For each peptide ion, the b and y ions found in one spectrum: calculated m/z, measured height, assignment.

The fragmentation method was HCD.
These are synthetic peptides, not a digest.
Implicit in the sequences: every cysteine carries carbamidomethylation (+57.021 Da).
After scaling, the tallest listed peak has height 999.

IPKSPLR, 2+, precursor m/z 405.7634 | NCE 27
(175.119, 21) [y1]; (211.144, 38) [b2]; (300.695, 66) [y5 2+]; (339.239, 12) [b3];
(349.221, 999) [y6 2+]; (385.256, 56) [y3]; (426.271, 6) [b4]; (472.288, 239) [y4];
(523.324, 3) [b5]; (600.383, 207) [y5]; (636.408, 3) [b6]; (697.436, 201) [y6]

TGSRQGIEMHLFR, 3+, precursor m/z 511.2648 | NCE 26
(159.076, 65) [b2]; (175.119, 354) [y1]; (286.669, 935) [y4 2+]; (322.187, 369) [y2];
(350.690, 120) [b7 2+]; (352.189, 859) [y5 2+]; (415.212, 392) [b8 2+]; (416.710, 100) [y6 2+];
(435.271, 889) [y3]; (549.261, 420) [b10 2+]; (572.330, 999) [y4]; (587.290, 338) [b6];
(605.803, 253) [b11 2+]; (687.359, 342) [y11 2+]; (700.374, 531) [b7]; (703.371, 691) [y5];
(715.870, 300) [y12 2+]; (829.416, 893) [b8]; (832.413, 532) [y6]; (960.457, 646) [b9]

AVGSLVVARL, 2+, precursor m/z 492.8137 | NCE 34
(132.102, 6) [y1]; (171.113, 333) [b2]; (228.134, 74) [b3]; (279.192, 4) [y5 2+];
(288.203, 28) [y2]; (315.166, 50) [b4]; (335.734, 4) [y6 2+]; (359.240, 100) [y3];
(428.250, 24) [b5]; (458.309, 372) [y4]; (527.319, 11) [b6]; (557.377, 465) [y5];
(626.387, 4) [b7]; (670.461, 187) [y6]; (757.493, 119) [y7]; (814.515, 999) [y8];
(913.583, 12) [y9]

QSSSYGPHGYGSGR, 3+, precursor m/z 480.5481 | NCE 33
(175.119, 73) [y1]; (216.098, 57) [b2]; (232.140, 23) [y2]; (303.130, 8) [b3];
(319.172, 28) [y3]; (367.172, 596) [y7 2+]; (376.194, 238) [y4]; (390.162, 4) [b4];
(415.699, 296) [y8 2+]; (444.210, 928) [y9 2+]; (525.741, 703) [y10 2+]; (539.257, 236) [y5];
(569.257, 452) [y11 2+]; (596.279, 999) [y6]; (612.773, 396) [y12 2+]; (633.263, 11) [b13 2+];
(656.289, 128) [y13 2+]; (733.338, 258) [y7]; (830.390, 88) [y8]; (887.412, 123) [y9];
(1050.475, 20) [y10]; (1137.507, 5) [y11]

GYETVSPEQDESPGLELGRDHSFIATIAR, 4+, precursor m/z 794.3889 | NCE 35
(175.119, 360) [y1]; (221.092, 589) [b2]; (246.156, 72) [y2]; (350.135, 155) [b3];
(359.240, 34) [y3]; (451.182, 130) [b4]; (460.288, 62) [y4]; (531.325, 175) [y5];
(550.251, 29) [b5]; (618.339, 39) [y17 3+]; (644.409, 91) [y6]; (672.363, 151) [y12 2+];
(728.905, 280) [y13 2+]; (791.477, 75) [y7]; (793.426, 212) [y14 2+]; (846.758, 49) [y23 3+];
(849.968, 88) [y15 2+]; (878.479, 303) [y16 2+]; (927.005, 999) [y17 2+]; (970.521, 523) [y18 2+];
(1015.568, 357) [y9]; (1035.042, 501) [y19 2+]; (1092.556, 453) [y20 2+]; (1130.595, 87) [y10];
(1156.585, 260) [y21 2+]; (1221.106, 164) [y22 2+]; (1269.633, 82) [y23 2+]; (1313.149, 34) [y24 2+]

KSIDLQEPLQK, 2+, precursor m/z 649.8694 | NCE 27
(147.113, 308) [y1]; (216.134, 146) [b2]; (275.171, 249) [y2]; (329.218, 139) [b3];
(343.198, 12) [b6 2+]; (388.255, 61) [y3]; (407.719, 49) [b7 2+]; (428.250, 5) [y7 2+];
(444.245, 337) [b4]; (456.245, 125) [b8 2+]; (485.308, 999) [y4]; (512.787, 22) [b9 2+];
(542.306, 19) [y9 2+]; (557.329, 161) [b5]; (576.817, 39) [b10 2+]; (585.822, 10) [y10 2+];
(614.351, 226) [y5]; (685.388, 139) [b6]; (742.409, 218) [y6]; (814.430, 462) [b7];
(855.493, 291) [y7]; (911.483, 32) [b8]; (970.520, 329) [y8]; (1024.567, 288) [b9];
(1083.604, 253) [y9]; (1152.626, 203) [b10]; (1170.636, 557) [y10]

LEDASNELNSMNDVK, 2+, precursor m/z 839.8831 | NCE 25
(147.113, 275) [y1]; (243.134, 584) [b2]; (246.181, 322) [y2]; (358.161, 560) [b3];
(361.208, 159) [y3]; (429.198, 305) [b4]; (475.251, 290) [y4]; (516.230, 111) [b5];
(606.292, 138) [y5]; (630.273, 110) [b6]; (693.324, 563) [y6]; (718.820, 222) [y13 2+];
(759.316, 276) [b7]; (783.341, 53) [y14 2+]; (807.367, 999) [y7]; (872.400, 150) [b8];
(920.451, 916) [y8]; (986.443, 107) [b9]; (1049.493, 496) [y9]; (1163.536, 601) [y10];
(1204.515, 34) [b11]; (1250.568, 648) [y11]; (1321.605, 189) [y12]; (1433.585, 49) [b13];
(1436.632, 353) [y13]

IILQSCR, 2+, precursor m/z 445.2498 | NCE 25
(175.119, 38) [y1]; (227.175, 318) [b2]; (275.624, 6) [y4 2+]; (332.166, 111) [y5 2+];
(335.150, 16) [y2]; (340.259, 21) [b3]; (388.708, 22) [y6 2+]; (422.182, 126) [y3];
(468.318, 6) [b4]; (550.240, 241) [y4]; (663.324, 999) [y5]; (776.408, 117) [y6]

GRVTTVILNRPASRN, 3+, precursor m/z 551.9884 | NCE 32
(133.061, 368) [y1]; (214.130, 235) [b2]; (272.646, 129) [y5 2+]; (307.685, 55) [b6 2+];
(313.198, 49) [b3]; (350.696, 57) [y6 2+]; (364.227, 88) [b7 2+]; (407.718, 54) [y7 2+];
(447.231, 98) [y4]; (515.294, 161) [b5]; (520.802, 154) [y9 2+]; (544.284, 999) [y5];
(555.841, 696) [b10 2+]; (570.336, 172) [y10 2+]; (614.362, 868) [b6]; (620.860, 273) [y11 2+];
(639.886, 107) [b12 2+]; (671.383, 735) [y12 2+]; (683.402, 169) [b13 2+]; (720.918, 752) [y13 2+];
(727.446, 625) [b7]; (840.530, 123) [b8]; (954.573, 60) [b9]

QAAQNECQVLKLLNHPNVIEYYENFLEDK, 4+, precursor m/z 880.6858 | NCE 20
(136.074, 923) [imm. Y]; (147.113, 204) [y1]; (200.103, 574) [b2]; (262.140, 266) [y2];
(271.140, 263) [b3]; (391.182, 274) [y3]; (504.266, 264) [y4]; (529.245, 171) [y8 2+];
(610.777, 247) [y9 2+]; (651.335, 138) [y5]; (675.318, 122) [y16 3+]; (686.690, 129) [b18 3+];
(724.385, 253) [b19 3+]; (765.378, 586) [y6]; (767.399, 373) [b20 3+]; (821.753, 133) [b21 3+];
(874.449, 999) [b15 2+]; (886.923, 523) [y14 2+]; (894.420, 809) [y7]; (960.153, 176) [y23 3+];
(1003.167, 372) [y24 3+]; (1041.182, 671) [y25 3+]; (1057.484, 525) [y8]; (1083.868, 184) [y26 3+];
(1107.547, 926) [y27 3+]; (1125.557, 141) [y18 2+]; (1131.226, 145) [y28 3+]; (1150.594, 173) [b20 2+];
(1189.605, 118) [y19 2+]; (1220.547, 429) [y9]; (1295.681, 116) [y21 2+]; (1349.590, 454) [y10]